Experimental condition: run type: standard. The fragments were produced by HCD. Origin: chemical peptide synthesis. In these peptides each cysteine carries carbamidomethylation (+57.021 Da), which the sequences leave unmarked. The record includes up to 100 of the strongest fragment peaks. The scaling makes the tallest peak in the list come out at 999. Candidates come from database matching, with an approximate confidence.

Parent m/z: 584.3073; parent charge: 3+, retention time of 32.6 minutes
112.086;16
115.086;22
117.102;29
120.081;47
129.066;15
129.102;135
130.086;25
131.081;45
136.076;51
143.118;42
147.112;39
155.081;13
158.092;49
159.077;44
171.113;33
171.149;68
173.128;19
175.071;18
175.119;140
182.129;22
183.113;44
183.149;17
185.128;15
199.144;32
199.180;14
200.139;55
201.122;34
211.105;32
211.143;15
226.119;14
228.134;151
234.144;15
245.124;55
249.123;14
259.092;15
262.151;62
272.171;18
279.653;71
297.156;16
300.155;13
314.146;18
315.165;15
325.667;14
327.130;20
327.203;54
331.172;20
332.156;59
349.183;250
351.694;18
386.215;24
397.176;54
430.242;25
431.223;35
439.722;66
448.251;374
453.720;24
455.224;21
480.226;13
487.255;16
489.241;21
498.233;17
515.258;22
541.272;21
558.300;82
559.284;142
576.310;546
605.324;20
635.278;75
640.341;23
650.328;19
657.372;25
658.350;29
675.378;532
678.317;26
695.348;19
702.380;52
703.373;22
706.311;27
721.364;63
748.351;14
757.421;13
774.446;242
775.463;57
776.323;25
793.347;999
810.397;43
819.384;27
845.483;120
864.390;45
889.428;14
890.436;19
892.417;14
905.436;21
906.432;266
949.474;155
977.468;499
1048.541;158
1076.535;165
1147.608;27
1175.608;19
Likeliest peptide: SAAREYDIAVVQVSSR, high
Formula: C74H123N23O26; Calculated monoisotopic mass: 1749.9010 Da; Cleavages seen: 13 of 15
What each peak is:
175.119	y1+
262.151	y2+
349.183	y3+
448.251	y4+
576.310	y5+
675.378	y6+
774.446	y7+
845.483	y8+
159.077	b2+
386.215	b4+
515.258	b5+
678.317	b6+
793.347	b7+
397.176	b7++
906.432	b8+
453.720	b8++
977.468	b9+
489.241	b9++
1076.535	b10+
1175.608	b11+
158.092	y1-NH3+
245.124	y2-NH3+
331.172	y3-H2O+
332.156	y3-NH3+
430.242	y4-H2O+
431.223	y4-NH3+
558.300	y5-H2O+
559.284	y5-NH3+
279.653	y5-H2O++
657.372	y6-H2O+
658.350	y6-NH3+
757.421	y7-NH3+
498.233	b5-NH3+
776.323	b7-NH3+
131.081	a2+
650.328	a6+
949.474	a9+
1048.541	a10+
1147.608	a11+
143.118	internal AV-CO
171.113	internal AV
171.149	internal VV-CO
175.071	internal SS
185.128	internal IA
199.144	internal VV
200.139	internal VQ-CO
228.134	internal VQ
297.156	internal QVS-H2O
300.155	internal DIA
315.165	internal QVS
327.203	internal VVQ
112.086	immonium R-NH3
136.076	immonium Y